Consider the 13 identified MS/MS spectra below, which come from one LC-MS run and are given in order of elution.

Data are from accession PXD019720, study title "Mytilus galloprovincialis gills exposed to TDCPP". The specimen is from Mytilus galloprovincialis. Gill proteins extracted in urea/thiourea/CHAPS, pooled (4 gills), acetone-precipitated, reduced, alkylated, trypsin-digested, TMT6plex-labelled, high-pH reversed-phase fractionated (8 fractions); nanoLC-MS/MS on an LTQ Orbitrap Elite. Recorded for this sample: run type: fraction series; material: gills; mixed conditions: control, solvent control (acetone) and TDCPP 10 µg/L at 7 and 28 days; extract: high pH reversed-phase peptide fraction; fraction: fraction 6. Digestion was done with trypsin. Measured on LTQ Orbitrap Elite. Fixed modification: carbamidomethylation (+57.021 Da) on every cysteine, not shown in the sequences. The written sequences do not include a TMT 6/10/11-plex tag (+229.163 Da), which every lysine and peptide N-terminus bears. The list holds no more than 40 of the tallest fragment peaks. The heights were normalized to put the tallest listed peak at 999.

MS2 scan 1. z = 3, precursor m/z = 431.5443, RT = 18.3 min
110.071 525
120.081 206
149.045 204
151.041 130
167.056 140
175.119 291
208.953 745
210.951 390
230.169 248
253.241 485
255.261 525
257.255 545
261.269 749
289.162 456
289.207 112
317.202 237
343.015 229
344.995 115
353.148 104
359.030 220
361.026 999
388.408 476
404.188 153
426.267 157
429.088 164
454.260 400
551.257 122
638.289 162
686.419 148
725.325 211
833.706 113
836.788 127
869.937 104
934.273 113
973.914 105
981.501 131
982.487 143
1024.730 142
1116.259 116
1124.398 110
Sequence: SHNSSFDNR (99%)
Molecular formula: C50[13C]4H82N17[15N]O19
Cleavages seen: 8 of 8
Neutral mass: 1291.611 Da
Matched peaks: 110.071: imm H, 120.081: imm F, 175.119: y1, 230.169: whole tag, 289.162: y2, 289.207: a1, 317.202: b1, 404.188: y3, 426.267: a2, 454.260: b2, 551.257: y4, 638.289: y5, 725.325: y6

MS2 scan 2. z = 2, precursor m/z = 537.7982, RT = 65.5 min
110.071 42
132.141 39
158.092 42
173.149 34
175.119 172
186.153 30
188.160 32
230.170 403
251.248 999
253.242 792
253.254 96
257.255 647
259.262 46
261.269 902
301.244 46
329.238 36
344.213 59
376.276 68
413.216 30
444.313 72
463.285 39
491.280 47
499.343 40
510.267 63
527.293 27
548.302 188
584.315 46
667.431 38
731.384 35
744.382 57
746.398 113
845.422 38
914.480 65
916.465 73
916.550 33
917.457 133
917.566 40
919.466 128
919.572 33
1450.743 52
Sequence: NFGPPGTR (90%)
Molecular formula: C45[13C]4H76N13[15N]O13
Cleavages seen: 4 of 7
Neutral mass: 1073.582 Da
Matched peaks: 158.092: y1-NH3, 175.119: y1, 230.170: whole tag, 344.213: b1, 413.216: y4-NH3, 463.285: a2, 491.280: b2, 510.267: y5-NH3, 527.293: y5, 548.302: b3, 584.315: y6, 731.384: y7

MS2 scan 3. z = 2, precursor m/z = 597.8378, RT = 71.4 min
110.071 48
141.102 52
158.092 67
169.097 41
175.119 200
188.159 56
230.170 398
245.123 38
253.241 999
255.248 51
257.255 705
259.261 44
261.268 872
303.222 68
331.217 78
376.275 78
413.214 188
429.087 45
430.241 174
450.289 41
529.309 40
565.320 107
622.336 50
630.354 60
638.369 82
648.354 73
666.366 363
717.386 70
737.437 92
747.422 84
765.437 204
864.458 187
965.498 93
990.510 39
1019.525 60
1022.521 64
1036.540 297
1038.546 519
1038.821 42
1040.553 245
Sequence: TFSTVPASR (99%)
Molecular formula: C50[13C]4H88N13[15N]O16
Cleavages seen: 6 of 8
Neutral mass: 1193.661 Da
Matched peaks: 158.092: y1-NH3, 175.119: y1, 230.170: whole tag, 245.123: y2-NH3, 303.222: a1, 331.217: b1, 413.214: y4-NH3, 430.241: y4, 450.289: a2, 529.309: y5, 565.320: b3, 630.354: y6, 638.369: a4, 648.354: b4-H2O, 666.366: b4, 717.386: y7, 737.437: a5, 747.422: b5-H2O, 765.437: b5, 864.458: y8

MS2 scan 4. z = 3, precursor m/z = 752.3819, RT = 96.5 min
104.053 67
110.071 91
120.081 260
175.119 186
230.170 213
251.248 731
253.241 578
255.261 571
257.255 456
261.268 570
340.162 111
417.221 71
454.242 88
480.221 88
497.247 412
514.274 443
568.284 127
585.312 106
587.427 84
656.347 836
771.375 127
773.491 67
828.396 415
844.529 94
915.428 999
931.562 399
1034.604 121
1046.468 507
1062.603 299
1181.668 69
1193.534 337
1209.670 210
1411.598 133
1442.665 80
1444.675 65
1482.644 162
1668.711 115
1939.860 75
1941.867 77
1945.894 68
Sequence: KGEASMFMSGDAAPGGQR (99%)
Molecular formula: C89[13C]8H157N25[15N]2O30S2
Cleavages seen: 14 of 17
Neutral mass: 2254.124 Da
Matched peaks: 104.053: imm M, 120.081: imm F, 175.119: y1, 230.170: whole tag, 340.162: PGGQ internal, 417.221: y4, 497.247: y5-NH3, 514.274: y5, 568.284: y6-NH3, 585.312: y6, 587.427: b1, 656.347: y7, 771.375: y8, 773.491: b3, 828.396: y9, 844.529: b4, 915.428: y10, 931.562: b5, 1034.604: a6, 1046.468: y11, 1062.603: b6, 1181.668: a7, 1193.534: y12, 1209.670: b7, 1411.598: y14, 1482.644: y15, 1668.711: y17

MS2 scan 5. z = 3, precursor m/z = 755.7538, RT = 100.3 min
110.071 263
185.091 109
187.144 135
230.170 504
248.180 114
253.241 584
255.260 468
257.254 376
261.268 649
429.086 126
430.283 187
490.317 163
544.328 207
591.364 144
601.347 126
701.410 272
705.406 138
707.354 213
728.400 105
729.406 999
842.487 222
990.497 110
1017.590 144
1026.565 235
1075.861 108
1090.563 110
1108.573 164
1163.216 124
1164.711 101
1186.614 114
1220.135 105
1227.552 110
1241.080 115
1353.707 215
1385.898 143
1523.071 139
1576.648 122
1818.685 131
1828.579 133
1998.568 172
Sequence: TVNGQITTITSNTNTNK (99%)
Molecular formula: C89[13C]8H167N25[15N]2O34
Cleavages seen: 9 of 16
Neutral mass: 2264.240 Da
Matched peaks: 230.170: whole tag, 430.283: b2, 490.317: y2, 544.328: b3, 591.364: y3, 601.347: b4, 701.410: a5, 705.406: y4, 729.406: b5, 842.487: b6, 990.497: y7-NH3, 1026.565: b8-H2O, 1090.563: y8-H2O, 1108.573: y8

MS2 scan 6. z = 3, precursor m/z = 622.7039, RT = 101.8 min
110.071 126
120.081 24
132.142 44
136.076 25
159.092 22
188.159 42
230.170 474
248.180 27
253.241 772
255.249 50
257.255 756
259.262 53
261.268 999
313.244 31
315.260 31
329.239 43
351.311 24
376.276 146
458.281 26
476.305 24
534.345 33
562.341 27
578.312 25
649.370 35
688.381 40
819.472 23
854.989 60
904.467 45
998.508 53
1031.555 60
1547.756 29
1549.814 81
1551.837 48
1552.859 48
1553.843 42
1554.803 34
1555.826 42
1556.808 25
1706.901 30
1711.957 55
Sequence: VEMVTDKATGK (90%)
Molecular formula: C73[13C]12H147N16[15N]3O24S
Cleavages seen: 5 of 10
Neutral mass: 1865.090 Da
Matched peaks: 230.170: whole tag, 329.239: b1, 376.276: y1, 458.281: b2, 534.345: y3, 904.467: b6

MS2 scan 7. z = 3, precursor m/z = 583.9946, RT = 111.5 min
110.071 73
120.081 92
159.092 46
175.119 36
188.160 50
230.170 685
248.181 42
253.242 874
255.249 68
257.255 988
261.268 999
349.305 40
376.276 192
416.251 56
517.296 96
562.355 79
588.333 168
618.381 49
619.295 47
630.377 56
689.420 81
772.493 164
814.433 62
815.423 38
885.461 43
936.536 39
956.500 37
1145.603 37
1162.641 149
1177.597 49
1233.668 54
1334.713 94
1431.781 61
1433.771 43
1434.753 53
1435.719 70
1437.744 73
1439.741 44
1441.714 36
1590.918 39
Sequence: WTAPEAAFDRK (99%)
Molecular formula: C75[13C]8H126N18[15N]2O21
Cleavages seen: 7 of 10
Neutral mass: 1748.962 Da
Matched peaks: 120.081: imm F, 159.092: imm W, 230.170: whole tag, 376.276: y1, 416.251: b1, 517.296: b2, 588.333: b3, 630.377: y3-NH3, 814.433: b5, 885.461: b6, 936.536: y6, 956.500: b7, 1145.603: y8-NH3, 1162.641: y8, 1233.668: y9, 1334.713: y10

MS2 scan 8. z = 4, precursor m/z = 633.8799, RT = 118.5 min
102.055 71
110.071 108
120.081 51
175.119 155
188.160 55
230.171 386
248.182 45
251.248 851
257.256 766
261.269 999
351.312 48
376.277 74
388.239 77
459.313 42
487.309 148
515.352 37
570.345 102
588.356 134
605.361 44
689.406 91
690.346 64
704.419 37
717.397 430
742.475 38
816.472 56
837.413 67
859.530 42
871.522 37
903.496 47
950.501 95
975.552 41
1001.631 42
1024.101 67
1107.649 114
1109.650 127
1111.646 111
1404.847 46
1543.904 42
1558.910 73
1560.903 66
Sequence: GTVTEVSAAEKLENIKR (99%)
Molecular formula: C102[13C]12H197N26[15N]3O34
Cleavages seen: 8 of 16
Neutral mass: 2531.490 Da
Matched peaks: 102.055: imm E, 175.119: y1, 230.171: whole tag, 388.239: b2, 459.313: a3, 487.309: b3, 515.352: y2-NH3, 570.345: b4-H2O, 588.356: b4, 689.406: a5, 717.397: b5, 742.475: y4-NH3, 816.472: b6, 871.522: y5-NH3, 903.496: b7, 1001.631: y6

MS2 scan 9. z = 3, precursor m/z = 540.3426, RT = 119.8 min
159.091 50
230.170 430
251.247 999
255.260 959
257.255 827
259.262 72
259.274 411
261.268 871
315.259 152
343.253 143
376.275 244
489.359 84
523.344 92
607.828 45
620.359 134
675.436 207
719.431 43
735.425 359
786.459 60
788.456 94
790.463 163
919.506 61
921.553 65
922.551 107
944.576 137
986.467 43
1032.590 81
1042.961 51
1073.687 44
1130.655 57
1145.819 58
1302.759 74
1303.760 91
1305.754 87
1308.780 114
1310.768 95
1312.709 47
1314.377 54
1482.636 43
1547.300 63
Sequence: KIEDWIK (85%)
Molecular formula: C68[13C]12H130N13[15N]3O18
Cleavages seen: 6 of 6
Neutral mass: 1618.006 Da
Matched peaks: 159.091: imm W, 230.170: whole tag, 376.275: y1, 489.359: y2, 675.436: y3, 790.463: y4, 919.506: y5, 944.576: b4, 1032.590: y6, 1130.655: b5

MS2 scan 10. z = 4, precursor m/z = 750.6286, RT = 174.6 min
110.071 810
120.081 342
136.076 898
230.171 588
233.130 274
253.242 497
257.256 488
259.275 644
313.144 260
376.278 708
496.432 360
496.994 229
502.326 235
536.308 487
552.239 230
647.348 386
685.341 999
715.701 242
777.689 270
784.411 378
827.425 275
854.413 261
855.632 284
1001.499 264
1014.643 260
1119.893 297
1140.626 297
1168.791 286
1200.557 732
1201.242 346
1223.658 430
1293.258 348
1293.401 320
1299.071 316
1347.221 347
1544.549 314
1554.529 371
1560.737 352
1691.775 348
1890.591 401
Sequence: YYEVTDEAPYVHYLSLYQCK (90%)
Molecular formula: C134[13C]8H205N27[15N]2O40S
Cleavages seen: 7 of 19
Neutral mass: 2998.485 Da
Matched peaks: 110.071: imm H, 136.076: imm Y, 230.171: whole tag, 376.278: y1, 536.308: y2, 647.348: y3-NH3, 685.341: b3, 784.411: b4, 827.425: y4, 1140.626: y7, 1200.557: b8

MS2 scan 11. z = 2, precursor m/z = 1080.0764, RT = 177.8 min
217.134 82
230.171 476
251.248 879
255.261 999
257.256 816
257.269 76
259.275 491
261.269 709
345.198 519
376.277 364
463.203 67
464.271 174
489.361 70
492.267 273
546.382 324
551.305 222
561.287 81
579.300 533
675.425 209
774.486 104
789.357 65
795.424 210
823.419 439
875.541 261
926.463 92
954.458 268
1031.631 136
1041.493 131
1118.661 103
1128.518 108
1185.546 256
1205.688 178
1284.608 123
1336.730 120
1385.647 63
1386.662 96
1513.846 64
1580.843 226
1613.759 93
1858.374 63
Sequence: DFSPFMSSGVTVEGIK (99%)
Molecular formula: C92[13C]8H157N19[15N]2O29S
Cleavages seen: 14 of 15
Neutral mass: 2158.138 Da
Matched peaks: 230.171: whole tag, 345.198: b1, 376.277: y1, 463.203: SPFM internal, 464.271: a2, 489.361: y2, 492.267: b2, 546.382: y3, 551.305: a3, 561.287: b3-H2O, 579.300: b3, 675.425: y4, 774.486: y5, 795.424: a5, 823.419: b5, 875.541: y6, 926.463: a6, 954.458: b6, 1031.631: y8, 1041.493: b7, 1118.661: y9, 1128.518: b8, 1185.546: b9, 1205.688: y10, 1284.608: b10, 1336.730: y11, 1385.647: b11, 1386.662: b11 13C, 1580.843: y13, 1613.759: b13

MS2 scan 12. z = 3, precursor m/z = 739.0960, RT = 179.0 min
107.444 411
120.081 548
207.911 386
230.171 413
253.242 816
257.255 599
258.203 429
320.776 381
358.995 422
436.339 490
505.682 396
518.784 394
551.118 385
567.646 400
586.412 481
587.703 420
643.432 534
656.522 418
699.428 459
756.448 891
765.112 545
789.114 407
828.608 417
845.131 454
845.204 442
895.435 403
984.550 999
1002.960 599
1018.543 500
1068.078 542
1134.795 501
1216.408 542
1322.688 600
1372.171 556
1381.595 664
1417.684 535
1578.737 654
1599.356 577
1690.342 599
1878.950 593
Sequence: LNEIGVEFIGPSSGPIK (90%)
Molecular formula: C96[13C]8H169N21[15N]2O29
Cleavages seen: 5 of 16
Neutral mass: 2214.266 Da
Matched peaks: 120.081: imm F, 230.171: whole tag, 586.412: y3, 643.432: y4, 699.428: b4, 756.448: b5, 984.550: b7

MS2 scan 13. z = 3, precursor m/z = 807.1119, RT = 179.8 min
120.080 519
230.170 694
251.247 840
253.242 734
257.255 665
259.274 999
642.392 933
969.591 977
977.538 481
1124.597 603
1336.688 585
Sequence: RLEILDNPDFTSFPVSAIR (90%)
Molecular formula: C107[13C]4H176N27[15N]O32
Cleavages seen: 5 of 18
Neutral mass: 2418.314 Da
Matched peaks: 120.080: imm F, 230.170: whole tag, 642.392: y6, 969.591: b6, 977.538: y9, 1124.597: y10, 1336.688: y12